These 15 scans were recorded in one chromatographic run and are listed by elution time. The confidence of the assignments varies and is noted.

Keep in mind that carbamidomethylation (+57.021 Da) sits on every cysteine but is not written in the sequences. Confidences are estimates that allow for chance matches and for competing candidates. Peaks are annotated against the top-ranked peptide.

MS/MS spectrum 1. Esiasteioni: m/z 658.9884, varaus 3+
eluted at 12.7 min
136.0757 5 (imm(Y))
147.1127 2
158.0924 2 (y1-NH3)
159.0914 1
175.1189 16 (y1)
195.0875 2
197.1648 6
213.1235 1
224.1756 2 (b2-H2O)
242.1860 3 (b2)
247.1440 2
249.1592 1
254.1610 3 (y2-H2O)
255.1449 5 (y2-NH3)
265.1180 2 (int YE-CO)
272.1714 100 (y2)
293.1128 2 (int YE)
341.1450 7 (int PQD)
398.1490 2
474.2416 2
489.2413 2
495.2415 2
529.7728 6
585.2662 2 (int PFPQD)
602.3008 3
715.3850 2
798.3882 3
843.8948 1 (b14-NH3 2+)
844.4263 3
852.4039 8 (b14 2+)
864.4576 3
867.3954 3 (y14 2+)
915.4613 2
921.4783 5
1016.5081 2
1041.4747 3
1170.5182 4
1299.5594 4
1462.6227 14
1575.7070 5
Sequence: KIYEENEGRPFPQDPR [0.40]

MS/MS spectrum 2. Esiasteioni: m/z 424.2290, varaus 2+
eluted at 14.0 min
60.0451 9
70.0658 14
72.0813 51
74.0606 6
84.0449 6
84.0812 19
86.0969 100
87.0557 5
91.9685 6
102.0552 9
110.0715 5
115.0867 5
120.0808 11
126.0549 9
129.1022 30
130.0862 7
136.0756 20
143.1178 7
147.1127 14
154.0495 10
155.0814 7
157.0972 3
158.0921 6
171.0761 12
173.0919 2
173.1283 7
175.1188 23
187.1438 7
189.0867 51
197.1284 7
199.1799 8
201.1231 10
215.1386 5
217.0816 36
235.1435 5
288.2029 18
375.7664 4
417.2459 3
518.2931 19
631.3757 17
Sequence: not identified

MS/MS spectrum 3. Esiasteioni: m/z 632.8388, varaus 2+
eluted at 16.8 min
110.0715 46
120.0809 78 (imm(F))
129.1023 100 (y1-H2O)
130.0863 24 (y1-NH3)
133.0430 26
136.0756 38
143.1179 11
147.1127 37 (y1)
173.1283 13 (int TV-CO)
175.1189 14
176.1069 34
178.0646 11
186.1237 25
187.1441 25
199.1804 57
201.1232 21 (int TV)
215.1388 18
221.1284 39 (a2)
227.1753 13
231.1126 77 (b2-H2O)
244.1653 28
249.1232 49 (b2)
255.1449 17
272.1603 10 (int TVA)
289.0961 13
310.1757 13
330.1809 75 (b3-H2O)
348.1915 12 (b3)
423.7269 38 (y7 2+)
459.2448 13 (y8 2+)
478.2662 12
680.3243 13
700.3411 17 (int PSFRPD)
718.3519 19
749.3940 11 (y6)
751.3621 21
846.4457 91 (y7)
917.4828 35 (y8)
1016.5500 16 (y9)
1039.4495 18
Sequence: FTVAPSFRPDK [0.95]
Monoisotopic mass: 1263.6612 Da
Protein: Uronate isomerase (uxaC, A0A9E1GMP2)
Protein positions: 187-197
Probably co-isolated: LICQASDFSPK, charge 2, m/z 633.31; its peaks: 227.1753 = b2, 244.1653 = y2, 478.2662 = y4, 680.3243 = y6, 751.3621 = y7, 1039.4495 = y9

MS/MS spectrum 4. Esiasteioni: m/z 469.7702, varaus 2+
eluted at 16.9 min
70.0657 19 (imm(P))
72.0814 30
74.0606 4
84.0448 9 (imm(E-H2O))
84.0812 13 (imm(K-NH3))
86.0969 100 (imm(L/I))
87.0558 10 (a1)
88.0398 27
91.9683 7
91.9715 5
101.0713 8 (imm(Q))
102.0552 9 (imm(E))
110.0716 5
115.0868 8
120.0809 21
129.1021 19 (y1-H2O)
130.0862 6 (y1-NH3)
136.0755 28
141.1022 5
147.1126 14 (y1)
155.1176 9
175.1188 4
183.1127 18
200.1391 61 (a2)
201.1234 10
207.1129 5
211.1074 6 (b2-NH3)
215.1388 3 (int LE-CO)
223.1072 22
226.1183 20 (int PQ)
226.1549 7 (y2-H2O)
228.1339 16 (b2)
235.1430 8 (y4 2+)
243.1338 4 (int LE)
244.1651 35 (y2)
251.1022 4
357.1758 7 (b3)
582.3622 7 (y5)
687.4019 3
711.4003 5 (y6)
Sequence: NLELPQPK [0.85]
Monoisotopic mass: 937.5233 Da

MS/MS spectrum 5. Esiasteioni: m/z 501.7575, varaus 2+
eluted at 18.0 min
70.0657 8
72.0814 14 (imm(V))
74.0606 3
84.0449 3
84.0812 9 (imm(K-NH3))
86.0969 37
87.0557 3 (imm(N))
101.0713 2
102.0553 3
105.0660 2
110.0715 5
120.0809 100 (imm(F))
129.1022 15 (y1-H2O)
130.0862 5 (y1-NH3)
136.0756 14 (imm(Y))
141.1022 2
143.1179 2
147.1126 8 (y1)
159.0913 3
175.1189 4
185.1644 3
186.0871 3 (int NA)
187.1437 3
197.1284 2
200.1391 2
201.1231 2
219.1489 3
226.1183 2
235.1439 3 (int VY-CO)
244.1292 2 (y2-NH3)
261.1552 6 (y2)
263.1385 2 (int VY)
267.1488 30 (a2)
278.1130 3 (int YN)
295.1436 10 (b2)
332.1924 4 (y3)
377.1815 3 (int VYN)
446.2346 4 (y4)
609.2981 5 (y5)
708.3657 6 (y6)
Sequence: FFVYNANK [0.95]
Monoisotopic mass: 1001.4971 Da

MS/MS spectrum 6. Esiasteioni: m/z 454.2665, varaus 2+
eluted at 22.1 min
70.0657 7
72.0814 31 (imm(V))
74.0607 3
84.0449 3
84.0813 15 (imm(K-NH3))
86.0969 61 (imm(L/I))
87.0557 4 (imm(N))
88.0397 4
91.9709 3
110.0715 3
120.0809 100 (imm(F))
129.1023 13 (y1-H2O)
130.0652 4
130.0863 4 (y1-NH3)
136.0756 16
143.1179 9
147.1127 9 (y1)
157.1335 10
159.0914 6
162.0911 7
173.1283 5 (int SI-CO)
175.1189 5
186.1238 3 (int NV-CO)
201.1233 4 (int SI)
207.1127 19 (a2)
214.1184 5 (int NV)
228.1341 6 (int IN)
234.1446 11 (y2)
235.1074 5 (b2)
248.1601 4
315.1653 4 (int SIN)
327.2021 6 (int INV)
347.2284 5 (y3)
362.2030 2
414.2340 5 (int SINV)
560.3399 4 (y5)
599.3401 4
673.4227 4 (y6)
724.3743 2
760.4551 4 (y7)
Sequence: FSINVISK [0.95]
Monoisotopic mass: 906.5175 Da

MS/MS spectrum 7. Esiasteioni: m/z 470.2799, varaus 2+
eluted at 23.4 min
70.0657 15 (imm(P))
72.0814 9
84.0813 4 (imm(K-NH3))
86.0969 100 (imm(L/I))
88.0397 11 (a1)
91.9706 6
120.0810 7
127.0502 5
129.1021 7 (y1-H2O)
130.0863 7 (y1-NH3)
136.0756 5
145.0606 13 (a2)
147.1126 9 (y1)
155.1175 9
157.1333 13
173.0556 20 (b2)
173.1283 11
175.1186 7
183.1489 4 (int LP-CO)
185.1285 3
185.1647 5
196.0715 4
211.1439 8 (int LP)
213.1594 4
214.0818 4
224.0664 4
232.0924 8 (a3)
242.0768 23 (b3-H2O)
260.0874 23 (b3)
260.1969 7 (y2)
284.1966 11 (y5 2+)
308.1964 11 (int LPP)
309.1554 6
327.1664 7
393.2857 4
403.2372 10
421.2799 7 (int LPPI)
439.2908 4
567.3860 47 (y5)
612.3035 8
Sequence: DGSLPPIIK [0.80]

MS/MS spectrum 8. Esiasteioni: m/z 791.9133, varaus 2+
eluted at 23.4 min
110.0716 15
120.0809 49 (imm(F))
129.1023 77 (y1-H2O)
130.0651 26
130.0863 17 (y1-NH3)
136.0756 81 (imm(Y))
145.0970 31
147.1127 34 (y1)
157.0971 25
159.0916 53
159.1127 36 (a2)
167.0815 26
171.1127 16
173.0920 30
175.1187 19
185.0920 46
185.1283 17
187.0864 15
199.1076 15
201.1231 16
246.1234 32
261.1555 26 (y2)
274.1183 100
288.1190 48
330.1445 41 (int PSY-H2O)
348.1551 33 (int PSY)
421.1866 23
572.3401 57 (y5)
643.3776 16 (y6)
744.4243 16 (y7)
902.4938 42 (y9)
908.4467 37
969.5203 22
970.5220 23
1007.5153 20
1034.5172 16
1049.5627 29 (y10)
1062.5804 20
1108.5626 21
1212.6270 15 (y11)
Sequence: SVPSYFGTTAPTINK [0.98]
Monoisotopic mass: 1581.8039 Da

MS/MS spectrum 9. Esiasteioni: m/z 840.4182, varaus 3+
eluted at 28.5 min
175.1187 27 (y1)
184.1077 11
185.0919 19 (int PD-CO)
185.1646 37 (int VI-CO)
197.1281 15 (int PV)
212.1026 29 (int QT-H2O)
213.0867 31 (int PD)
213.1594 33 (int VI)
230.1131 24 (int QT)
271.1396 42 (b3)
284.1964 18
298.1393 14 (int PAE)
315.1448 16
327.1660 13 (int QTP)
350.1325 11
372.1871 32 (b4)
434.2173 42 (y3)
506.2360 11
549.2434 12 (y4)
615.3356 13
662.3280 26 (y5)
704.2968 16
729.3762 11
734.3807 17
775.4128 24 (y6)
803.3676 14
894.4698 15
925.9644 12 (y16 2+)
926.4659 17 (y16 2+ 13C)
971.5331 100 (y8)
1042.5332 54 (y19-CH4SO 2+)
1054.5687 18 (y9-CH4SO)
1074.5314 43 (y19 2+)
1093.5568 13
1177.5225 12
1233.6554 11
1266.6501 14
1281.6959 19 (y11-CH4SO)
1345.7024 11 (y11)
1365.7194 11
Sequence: AAQTPAEGPDHVNLM[Oxidation]PVILDCVR [0.90]
Monoisotopic mass: 2518.2308 Da
Protein: Methylmalonyl-CoA mutase domain-containing protein (HMPREF9453_01381, H1D193)
Protein positions: 506-528

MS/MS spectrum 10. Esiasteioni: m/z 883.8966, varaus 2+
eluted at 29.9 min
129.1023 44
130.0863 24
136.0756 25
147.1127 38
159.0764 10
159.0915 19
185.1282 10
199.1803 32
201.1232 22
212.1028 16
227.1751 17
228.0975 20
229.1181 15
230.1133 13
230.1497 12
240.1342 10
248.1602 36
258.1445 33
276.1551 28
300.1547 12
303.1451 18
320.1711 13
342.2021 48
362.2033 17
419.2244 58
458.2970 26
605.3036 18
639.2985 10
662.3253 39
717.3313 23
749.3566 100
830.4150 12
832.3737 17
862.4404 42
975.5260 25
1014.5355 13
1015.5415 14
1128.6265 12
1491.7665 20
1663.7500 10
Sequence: no reliable match

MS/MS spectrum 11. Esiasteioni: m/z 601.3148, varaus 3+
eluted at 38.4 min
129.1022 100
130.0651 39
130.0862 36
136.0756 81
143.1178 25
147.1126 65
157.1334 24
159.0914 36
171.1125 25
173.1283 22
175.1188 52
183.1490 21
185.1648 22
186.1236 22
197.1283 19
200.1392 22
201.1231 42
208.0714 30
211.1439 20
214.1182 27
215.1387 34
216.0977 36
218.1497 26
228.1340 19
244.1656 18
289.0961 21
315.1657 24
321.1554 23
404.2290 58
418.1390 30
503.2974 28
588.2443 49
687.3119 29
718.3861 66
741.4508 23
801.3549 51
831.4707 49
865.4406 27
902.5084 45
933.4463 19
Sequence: unidentified

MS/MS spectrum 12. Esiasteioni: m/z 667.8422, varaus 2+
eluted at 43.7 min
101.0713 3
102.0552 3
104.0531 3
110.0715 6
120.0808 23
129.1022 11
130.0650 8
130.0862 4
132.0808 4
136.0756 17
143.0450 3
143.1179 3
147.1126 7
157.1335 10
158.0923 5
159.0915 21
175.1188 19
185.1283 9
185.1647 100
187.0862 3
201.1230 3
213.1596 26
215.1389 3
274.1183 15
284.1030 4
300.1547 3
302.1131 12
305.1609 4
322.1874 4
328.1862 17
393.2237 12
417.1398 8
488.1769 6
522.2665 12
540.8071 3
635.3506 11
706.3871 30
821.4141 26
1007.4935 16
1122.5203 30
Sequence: no peptide assigned

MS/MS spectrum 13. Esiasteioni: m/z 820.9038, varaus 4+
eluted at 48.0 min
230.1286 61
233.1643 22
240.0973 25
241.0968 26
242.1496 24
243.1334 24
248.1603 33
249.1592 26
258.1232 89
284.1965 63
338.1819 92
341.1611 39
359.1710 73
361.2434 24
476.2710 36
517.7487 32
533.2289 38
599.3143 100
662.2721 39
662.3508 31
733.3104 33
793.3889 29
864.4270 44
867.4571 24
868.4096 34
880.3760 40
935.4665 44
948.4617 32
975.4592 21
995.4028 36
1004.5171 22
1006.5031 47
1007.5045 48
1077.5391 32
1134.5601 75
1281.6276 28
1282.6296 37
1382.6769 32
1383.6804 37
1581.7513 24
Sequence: unassigned

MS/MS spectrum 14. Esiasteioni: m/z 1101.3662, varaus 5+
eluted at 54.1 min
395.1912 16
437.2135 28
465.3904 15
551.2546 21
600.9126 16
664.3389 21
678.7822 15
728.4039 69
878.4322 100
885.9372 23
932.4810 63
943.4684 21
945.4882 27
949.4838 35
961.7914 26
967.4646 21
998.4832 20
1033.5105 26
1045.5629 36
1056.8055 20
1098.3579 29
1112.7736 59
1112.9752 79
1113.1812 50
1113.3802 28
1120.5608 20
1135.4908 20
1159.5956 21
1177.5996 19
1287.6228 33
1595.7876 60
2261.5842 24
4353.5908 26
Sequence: not identified

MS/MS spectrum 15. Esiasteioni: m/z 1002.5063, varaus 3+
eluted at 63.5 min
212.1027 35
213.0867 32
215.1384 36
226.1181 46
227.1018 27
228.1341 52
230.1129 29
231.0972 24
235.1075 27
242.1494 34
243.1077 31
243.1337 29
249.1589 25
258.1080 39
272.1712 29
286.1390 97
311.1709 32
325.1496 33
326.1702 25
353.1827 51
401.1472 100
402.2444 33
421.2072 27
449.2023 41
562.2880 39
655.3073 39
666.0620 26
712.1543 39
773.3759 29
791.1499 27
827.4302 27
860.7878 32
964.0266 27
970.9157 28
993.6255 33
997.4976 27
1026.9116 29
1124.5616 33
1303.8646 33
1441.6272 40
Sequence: unknown

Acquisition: The digesting enzyme was trypsin. Acquisition details: instrument Q Exactive, fragmentation HCD.